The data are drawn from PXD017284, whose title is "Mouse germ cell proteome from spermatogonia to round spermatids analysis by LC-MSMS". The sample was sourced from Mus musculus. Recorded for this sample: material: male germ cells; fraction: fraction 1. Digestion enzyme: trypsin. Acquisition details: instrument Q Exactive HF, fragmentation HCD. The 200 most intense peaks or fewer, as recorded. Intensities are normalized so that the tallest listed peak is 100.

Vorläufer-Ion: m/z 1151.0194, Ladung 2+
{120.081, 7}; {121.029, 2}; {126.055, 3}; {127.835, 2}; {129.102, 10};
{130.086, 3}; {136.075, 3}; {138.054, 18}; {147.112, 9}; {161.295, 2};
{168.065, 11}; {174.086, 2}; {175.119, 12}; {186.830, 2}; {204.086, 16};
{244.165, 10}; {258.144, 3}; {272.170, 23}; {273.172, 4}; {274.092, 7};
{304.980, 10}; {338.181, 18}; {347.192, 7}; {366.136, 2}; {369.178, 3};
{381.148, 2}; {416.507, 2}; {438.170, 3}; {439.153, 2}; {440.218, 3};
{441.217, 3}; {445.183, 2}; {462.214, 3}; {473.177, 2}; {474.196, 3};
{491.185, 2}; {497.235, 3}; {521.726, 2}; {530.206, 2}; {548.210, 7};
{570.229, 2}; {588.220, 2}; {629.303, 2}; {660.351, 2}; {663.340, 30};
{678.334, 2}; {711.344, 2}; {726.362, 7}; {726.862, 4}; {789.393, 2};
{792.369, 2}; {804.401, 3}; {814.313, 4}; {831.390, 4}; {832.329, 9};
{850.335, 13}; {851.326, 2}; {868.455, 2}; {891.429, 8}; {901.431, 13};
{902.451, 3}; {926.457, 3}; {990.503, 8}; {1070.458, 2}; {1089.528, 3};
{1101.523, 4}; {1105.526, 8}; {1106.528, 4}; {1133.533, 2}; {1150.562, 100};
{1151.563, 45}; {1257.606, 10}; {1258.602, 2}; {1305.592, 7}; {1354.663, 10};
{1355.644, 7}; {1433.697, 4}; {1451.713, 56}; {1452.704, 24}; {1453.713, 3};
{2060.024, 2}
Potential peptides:
- GGSTGGGGGFDPPPAYHEVVDAEK | 90%
PTMs: none; Chemical formula: C100H145N27O36; Monoisotopic mass: 2300.0346 Da; Intensity explained: 27%; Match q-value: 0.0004; Measured neutral mass: 2300.024 Da; Order not fixed by the main ion series: G1-G7, G8-D11, P14-A15, A22-E23
Peak assignments: 147.112 = y1, 347.192 = y3, 462.214 = y4, 660.351 = y6, 789.393 = y7, 926.457 = y8, 1089.528 = y9, 1257.606 = y11, 1354.663 = y12, 1451.713 = y13, 726.362 = y13^2+, 474.196 = b7, 850.335 = b11, 129.102 = y1-18, 130.086 = y1-17, 258.144 = y2-18, 1433.697 = y13-18, 570.229 = b9-18, 832.329 = b11-18, 174.086 = a3, 120.081 = imm(F), 136.075 = imm(Y), 726.862 = y13^2+ isotope, 1258.602 = y11 isotope